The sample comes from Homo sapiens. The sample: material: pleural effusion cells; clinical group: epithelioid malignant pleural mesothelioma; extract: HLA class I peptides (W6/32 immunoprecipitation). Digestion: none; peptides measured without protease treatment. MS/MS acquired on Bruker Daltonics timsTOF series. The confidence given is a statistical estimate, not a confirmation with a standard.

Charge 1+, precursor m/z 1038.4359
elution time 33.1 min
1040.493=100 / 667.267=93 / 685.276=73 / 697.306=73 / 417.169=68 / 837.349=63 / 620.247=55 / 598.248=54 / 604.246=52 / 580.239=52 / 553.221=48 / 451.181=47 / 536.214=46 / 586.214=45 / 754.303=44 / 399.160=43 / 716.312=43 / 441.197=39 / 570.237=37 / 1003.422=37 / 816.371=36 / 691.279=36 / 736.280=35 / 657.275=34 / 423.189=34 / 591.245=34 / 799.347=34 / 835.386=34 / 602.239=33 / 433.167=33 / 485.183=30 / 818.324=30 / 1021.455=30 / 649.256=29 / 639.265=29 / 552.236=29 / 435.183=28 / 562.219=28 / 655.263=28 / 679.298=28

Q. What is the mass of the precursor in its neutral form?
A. 1037.429 Da = 1 × (m/z − 1.00728).

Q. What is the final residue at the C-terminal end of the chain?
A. F (phenylalanine).

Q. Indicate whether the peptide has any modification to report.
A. Modifications to report: none.

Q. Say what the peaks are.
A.
ion	m/z
b4-H2O	417.169
y4-H2O	423.189
b4	435.183
y4	441.197
b5-H2O	580.239
b5	598.248
y5	604.246
a6	657.275
b6-H2O	667.267
b6	685.276
y6	691.279
b7-H2O	754.303

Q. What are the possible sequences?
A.
1. EAFSYSSTF [99%]

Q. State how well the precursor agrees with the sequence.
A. The m/z should be 1038.4415 in theory, so the error is -5.4 ppm.

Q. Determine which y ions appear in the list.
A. y4, y5 and y6.

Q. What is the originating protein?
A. Zinc finger protein 555 (ZNF555, Q8NEP9), residues 291 to 299.